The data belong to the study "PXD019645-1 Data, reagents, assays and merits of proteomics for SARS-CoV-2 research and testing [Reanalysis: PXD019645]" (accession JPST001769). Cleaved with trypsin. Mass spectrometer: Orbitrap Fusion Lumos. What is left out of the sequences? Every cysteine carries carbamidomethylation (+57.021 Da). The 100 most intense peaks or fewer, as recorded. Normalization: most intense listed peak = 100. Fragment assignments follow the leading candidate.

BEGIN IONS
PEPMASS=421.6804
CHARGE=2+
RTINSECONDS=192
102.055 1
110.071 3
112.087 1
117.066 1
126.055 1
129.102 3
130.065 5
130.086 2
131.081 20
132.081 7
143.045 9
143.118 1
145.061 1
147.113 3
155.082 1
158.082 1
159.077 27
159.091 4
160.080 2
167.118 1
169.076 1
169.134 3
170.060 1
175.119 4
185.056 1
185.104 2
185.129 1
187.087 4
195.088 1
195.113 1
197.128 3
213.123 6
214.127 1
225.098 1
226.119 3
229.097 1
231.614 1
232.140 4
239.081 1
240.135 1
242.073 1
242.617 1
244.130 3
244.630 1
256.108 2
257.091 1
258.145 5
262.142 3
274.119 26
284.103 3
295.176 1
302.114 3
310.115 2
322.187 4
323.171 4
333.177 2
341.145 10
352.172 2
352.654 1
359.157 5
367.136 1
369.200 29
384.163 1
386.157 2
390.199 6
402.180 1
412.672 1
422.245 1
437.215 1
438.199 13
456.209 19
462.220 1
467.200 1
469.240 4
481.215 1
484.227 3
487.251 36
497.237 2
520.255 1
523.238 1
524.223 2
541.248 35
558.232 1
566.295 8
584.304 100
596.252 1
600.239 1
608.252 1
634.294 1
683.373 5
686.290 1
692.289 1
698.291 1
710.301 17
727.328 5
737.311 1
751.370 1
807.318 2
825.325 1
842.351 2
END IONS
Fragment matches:
175.12 y1+
232.14 y2+
369.20 y3+
484.23 y4+
242.62 y4++
541.25 y5+
727.33 y6+
302.11 b2+
352.17 y3-NH3+
467.20 y4-NH3+
523.24 y5-H2O+
524.22 y5-NH3+
710.30 y6-NH3+
284.10 b2-H2O+
274.12 a2+
412.67 precursor-H2O++
842.35 precursor+
310.12 int GDH
367.14 int GDHG
110.07 imm H
112.09 imm R-NH3
159.09 imm W
Putative peptide: DWGDHGR (99%)
Molecular formula: C35H47N13O12 | Calculated mass: 841.3467 Da | Bonds covered: 6 of 6 | Measured neutral mass: 841.346 Da | Order not fixed by the main ion series: none